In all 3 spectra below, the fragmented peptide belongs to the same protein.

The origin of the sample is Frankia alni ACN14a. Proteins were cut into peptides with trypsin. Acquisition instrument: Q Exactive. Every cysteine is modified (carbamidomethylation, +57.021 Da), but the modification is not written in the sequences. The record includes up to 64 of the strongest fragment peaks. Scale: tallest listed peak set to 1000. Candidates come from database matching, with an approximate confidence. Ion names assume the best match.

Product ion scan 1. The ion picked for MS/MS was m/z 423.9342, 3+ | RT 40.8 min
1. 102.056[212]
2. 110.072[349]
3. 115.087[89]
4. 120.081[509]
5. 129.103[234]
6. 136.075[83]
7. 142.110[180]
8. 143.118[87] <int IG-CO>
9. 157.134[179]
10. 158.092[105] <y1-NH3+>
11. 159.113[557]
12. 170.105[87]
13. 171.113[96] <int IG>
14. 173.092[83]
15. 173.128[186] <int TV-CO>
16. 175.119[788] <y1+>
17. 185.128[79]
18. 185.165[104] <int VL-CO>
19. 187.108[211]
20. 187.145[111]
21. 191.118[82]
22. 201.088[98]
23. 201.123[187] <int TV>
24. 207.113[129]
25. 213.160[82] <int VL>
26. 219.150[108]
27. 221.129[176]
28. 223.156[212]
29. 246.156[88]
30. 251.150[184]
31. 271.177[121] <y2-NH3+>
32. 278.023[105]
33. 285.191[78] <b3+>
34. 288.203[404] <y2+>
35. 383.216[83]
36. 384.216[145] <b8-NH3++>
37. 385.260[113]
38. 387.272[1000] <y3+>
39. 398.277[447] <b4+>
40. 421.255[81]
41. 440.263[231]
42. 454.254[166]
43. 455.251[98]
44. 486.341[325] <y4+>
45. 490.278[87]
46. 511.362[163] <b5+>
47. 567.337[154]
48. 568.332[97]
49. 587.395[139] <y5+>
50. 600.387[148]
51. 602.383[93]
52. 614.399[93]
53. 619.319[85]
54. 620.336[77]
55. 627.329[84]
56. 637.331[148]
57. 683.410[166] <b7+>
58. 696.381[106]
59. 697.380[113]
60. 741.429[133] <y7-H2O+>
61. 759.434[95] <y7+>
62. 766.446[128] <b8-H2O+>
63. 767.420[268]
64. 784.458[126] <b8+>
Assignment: KGVLIGDTVVLR
Match confidence: secure

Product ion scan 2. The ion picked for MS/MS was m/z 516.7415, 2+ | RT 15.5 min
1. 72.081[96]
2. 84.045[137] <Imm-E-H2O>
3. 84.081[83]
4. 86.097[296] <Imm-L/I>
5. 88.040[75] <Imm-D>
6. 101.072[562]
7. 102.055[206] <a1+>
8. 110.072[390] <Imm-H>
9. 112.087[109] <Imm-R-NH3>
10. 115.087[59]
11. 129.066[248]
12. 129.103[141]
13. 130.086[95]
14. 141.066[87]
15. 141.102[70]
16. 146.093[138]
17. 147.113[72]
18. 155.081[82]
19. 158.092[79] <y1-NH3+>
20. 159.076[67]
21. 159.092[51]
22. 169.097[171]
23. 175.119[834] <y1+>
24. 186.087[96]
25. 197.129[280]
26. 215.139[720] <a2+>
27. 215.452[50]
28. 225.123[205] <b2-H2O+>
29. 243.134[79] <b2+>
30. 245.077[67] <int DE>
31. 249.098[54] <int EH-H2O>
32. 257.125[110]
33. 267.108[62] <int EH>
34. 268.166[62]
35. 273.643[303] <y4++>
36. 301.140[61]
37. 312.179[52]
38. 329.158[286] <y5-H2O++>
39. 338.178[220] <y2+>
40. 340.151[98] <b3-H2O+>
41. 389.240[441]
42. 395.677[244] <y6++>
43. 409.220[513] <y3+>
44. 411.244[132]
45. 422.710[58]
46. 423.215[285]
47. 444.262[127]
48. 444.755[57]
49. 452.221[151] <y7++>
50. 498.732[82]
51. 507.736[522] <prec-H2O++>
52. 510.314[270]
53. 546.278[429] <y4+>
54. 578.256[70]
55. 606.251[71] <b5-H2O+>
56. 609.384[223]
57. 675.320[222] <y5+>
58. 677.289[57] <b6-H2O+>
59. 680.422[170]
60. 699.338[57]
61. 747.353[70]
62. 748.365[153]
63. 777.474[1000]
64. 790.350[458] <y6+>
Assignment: ELDEHAYR
Match confidence: secure

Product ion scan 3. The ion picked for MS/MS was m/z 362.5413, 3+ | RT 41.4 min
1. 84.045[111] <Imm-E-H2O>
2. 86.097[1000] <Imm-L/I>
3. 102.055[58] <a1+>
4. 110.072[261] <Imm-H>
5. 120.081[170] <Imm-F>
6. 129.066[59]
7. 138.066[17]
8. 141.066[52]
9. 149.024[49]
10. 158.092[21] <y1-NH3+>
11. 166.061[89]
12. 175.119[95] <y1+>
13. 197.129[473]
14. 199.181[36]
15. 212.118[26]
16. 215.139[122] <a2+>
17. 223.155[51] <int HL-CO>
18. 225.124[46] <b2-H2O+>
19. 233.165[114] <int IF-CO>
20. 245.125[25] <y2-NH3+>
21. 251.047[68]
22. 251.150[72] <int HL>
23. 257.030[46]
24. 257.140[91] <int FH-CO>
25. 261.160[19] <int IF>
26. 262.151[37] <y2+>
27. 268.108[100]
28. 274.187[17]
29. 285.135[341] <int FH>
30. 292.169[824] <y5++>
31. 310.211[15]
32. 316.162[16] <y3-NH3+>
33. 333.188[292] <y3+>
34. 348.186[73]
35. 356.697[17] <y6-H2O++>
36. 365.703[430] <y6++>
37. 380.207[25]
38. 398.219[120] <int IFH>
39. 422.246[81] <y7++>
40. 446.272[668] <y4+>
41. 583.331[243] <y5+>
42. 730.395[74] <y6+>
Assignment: ELIFHLASR
Match confidence: secure

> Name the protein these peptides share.
DNA ligase (ligA, Q0RDH8).

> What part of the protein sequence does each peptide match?
ELDEHAYR (69-76), KGVLIGDTVVLR (418-429), ELIFHLASR (489-497).

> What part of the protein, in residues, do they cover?
The peptides cover 29 of the 771 residues, i.e. 4%.